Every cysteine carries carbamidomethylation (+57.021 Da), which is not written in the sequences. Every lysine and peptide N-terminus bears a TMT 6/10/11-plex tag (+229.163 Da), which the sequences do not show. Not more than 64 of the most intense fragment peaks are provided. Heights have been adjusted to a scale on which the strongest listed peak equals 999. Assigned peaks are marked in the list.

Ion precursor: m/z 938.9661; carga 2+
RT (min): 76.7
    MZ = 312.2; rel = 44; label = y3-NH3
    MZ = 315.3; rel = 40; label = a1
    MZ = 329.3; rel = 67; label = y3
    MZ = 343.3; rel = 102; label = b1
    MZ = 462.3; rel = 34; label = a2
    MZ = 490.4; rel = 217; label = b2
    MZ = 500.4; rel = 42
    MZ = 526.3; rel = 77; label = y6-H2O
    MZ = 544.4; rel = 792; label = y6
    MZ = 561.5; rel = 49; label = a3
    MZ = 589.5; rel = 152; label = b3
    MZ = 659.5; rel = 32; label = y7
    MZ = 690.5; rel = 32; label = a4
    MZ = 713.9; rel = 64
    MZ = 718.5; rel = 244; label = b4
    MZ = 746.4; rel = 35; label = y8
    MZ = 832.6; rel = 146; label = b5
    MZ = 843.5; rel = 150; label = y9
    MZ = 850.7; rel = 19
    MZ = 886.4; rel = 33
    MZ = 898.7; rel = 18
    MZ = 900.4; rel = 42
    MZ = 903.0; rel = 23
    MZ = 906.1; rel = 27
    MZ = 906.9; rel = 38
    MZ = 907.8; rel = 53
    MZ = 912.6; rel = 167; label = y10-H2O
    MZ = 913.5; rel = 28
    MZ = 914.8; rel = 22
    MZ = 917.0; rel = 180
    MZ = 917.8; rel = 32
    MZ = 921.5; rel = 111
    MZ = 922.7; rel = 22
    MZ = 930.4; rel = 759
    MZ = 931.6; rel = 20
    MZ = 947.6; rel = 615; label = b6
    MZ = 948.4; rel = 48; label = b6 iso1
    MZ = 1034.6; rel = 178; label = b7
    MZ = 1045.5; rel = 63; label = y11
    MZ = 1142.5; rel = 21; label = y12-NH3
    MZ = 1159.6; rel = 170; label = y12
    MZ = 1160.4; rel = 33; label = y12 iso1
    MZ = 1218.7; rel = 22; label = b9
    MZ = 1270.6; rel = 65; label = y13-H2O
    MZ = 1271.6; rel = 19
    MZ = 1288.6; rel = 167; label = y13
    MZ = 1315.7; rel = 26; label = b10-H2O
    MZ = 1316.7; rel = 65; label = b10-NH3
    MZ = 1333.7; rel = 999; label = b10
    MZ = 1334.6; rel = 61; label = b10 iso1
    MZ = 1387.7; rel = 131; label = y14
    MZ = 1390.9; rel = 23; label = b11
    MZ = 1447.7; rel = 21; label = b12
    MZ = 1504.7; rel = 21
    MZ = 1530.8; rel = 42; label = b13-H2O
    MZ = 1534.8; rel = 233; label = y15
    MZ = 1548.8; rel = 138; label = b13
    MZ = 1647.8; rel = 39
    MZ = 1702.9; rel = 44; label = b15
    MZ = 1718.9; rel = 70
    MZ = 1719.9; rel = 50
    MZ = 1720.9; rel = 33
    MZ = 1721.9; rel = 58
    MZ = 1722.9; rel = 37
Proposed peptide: LFVENDSPSDGGTPGR (99%)
Molecular formula: C77[13C]4H126N21[15N]O29 | Calculated mass: 1875.9166 Da | Mass error: +0.6 ppm | Intensity explained: 75% | Protein match: Retinoblastoma-like protein 2 (RBL2, Q08999) | Protein's organism: Homo sapiens

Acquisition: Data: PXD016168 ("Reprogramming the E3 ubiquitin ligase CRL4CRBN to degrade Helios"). Material from Homo sapiens was analysed. Experimental condition: run type: fraction series; strain: Jurkat; material: cells; health: T-cell acute lymphoblastic leukemia cell line; time: 4 hours; tmt channels: vehicle (DMSO) x3, ALV1 1 µM, ALV2 1 µM; fraction: 19. The digesting enzyme was trypsin. The instrument in this experiment was Orbitrap Fusion Lumos; ions were fragmented by CID. MS2 resolution: low (0.5 m/z tolerance).